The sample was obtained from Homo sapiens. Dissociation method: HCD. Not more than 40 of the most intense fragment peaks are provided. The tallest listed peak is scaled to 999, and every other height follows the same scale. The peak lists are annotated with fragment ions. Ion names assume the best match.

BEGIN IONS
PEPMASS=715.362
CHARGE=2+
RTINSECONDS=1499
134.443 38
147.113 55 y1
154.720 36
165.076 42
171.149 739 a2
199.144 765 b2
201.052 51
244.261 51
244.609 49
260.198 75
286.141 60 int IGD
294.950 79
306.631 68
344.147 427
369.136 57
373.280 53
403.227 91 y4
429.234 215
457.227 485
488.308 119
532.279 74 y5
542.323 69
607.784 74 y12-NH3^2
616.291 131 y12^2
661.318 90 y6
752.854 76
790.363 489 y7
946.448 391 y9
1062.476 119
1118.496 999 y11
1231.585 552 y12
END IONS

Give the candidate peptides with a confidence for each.
VVIGDGVEEEQGAK, confident, 99%

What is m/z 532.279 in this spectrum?
Ion: y5. m/z: 532.279. Corresponds to the last 5 residues (EQGAK), charge 1+.

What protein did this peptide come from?
Protein phosphatase EYA1 (EYA1, Q99502), residues 552 to 565; the same sequence is also encoded elsewhere (other genes: 1).